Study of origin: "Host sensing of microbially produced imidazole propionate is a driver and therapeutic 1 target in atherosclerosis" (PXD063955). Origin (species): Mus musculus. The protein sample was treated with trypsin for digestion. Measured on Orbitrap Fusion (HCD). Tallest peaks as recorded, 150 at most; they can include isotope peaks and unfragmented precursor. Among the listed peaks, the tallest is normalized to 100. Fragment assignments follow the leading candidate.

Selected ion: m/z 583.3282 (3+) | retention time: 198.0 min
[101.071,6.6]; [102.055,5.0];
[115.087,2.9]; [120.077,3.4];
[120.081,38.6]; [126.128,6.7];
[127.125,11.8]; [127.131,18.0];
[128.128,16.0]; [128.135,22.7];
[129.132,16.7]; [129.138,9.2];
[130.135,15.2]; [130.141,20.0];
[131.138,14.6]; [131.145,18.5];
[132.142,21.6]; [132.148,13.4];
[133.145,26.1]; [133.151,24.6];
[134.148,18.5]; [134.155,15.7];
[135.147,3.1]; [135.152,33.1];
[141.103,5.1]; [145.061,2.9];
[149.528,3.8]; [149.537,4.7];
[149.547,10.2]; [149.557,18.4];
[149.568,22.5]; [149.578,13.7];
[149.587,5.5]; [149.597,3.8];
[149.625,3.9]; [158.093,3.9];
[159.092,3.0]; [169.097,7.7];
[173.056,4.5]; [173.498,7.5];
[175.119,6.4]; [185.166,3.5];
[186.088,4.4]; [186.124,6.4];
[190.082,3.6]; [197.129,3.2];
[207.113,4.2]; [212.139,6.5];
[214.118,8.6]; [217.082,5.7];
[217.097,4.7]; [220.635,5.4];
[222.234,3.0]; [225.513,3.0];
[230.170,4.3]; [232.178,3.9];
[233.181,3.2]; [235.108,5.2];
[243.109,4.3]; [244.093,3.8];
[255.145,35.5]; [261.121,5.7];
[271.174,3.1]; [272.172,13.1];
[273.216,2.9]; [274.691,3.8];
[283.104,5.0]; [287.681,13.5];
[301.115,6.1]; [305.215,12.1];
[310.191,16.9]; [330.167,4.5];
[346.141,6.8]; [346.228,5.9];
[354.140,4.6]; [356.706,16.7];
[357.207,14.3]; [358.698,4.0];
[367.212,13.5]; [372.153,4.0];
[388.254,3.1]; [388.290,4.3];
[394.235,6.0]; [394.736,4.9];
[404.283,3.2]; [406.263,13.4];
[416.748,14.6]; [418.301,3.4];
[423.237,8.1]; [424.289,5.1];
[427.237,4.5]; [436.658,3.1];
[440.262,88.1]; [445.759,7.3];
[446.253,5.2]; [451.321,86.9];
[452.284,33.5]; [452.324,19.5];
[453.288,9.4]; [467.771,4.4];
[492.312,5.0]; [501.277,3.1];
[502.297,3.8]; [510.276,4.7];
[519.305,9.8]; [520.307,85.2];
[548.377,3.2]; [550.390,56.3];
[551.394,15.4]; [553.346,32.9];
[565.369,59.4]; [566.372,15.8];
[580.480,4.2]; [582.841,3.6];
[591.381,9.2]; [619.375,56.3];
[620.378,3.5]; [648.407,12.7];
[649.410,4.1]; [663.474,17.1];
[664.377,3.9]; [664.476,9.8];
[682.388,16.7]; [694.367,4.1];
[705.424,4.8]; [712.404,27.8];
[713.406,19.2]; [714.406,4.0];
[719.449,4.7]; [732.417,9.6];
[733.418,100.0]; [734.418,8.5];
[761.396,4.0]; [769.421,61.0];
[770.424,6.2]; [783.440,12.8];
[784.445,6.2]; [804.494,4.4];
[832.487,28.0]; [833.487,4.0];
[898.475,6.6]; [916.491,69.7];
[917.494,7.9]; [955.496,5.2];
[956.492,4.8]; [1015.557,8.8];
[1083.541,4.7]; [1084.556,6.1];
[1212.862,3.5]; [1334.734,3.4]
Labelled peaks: 175.119 -> y1 | 272.172 -> y2 | 440.262 -> y4 | 220.635 -> y4++ | 553.346 -> y5 | 682.388 -> y6 | 769.421 -> y7 | 916.491 -> y8 | 1015.557 -> y9 | 406.263 -> b1 | 520.307 -> b2 | 619.375 -> b3 | 733.418 -> b4 | 832.487 -> b5 | 158.093 -> y1-NH3 | 255.145 -> y2-NH3 | 423.237 -> y4-NH3 | 664.377 -> y6-H2O | 898.475 -> y8-H2O | 502.297 -> b2-H2O | 492.312 -> a2 | 591.381 -> a3 | 705.424 -> a4 | 804.494 -> a5 | 141.103 -> int. PA-CO | 169.097 -> int. PA | 186.124 -> int. NV-CO | 207.113 -> int. FS-CO | 214.118 -> int. NV | 217.082 -> int. SE | 217.097 -> int. FS-H2O | 235.108 -> int. FS | 330.167 -> int. SEL | 102.055 -> imm(E) | 120.081 -> imm(F) | 305.215 -> whole tag | 126.128 -> reporter ion | 127.125 -> reporter ion | 127.131 -> reporter ion | 128.128 -> reporter ion | 128.135 -> reporter ion | 129.132 -> reporter ion | 129.138 -> reporter ion | 130.135 -> reporter ion | 130.141 -> reporter ion | 131.138 -> reporter ion | 131.145 -> reporter ion | 132.142 -> reporter ion | 132.148 -> reporter ion | 133.145 -> reporter ion | 133.151 -> reporter ion | 134.148 -> reporter ion | 134.155 -> reporter ion | 135.147 -> reporter ion | 135.152 -> reporter ion | 620.378 -> b3 isotope | 734.418 -> b4 isotope | 770.424 -> y7 isotope | 833.487 -> b5 isotope | 917.494 -> y8 isotope
Sequence: (tmtpro)-TNVNVFSELPAPR
Conf.: high, 99%
Mods: a TMTpro tag on the N-terminus | Elemental formula: C72[13C]7H127N19[15N]2O23 | Error: +2.2 ppm | Backbone bonds with an ion: 11 of 12 | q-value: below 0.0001 | Protein's organism: Mus musculus | Measured neutral mass: 1746.963 Da